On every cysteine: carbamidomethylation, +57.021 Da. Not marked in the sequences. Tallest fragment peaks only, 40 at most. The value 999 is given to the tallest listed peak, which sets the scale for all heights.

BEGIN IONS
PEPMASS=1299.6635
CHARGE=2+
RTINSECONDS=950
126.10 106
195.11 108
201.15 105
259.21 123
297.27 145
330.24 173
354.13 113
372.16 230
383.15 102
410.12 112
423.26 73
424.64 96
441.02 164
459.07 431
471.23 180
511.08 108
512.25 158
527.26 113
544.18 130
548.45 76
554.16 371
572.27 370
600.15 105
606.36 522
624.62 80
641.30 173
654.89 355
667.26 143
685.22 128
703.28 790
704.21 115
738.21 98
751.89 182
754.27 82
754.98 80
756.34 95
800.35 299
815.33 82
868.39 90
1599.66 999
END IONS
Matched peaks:
- y5, 471.23
- y6 +E, 600.15
- y8 +TN, 815.33
- y12²⁺, 606.36
- y13²⁺ +P, 654.89
- y14²⁺ +P, 703.28
- y15²⁺ +P, 751.89
- y16 +P, 1599.66
- y16²⁺, 800.35
- b2 +SL, 201.15
- b3 +E, 330.24
- b4 +E, 459.07
- b5 +I, 572.27
- b6 +L, 685.22
- y4-NH3, 383.15
- b4-H2O, 441.02
- b5-H2O, 554.16
- b6-H2O, 667.26
- b8-H2O, 868.39
- a5, 544.18
Leading candidate: SLEEILNSIPPPPPPAMTNEAGAPR, almost certain
Molecular formula: C114H184N30O37S
Error: -1.3 ppm
Explained intensity: 71%
Backbone bonds with an ion: 13 of 24
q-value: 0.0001
Precursor neutral mass: 2597.312 Da
Residues whose order the peaks leave open: S1-L2, N7-I9, P14-M17, T18-N19, A21-R25

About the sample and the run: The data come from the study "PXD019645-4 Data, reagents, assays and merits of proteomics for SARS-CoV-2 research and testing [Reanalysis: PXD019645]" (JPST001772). The peptides result from digestion with trypsin. The instrument in this experiment was Orbitrap Fusion Lumos. Fragment tolerance: 0.5 m/z.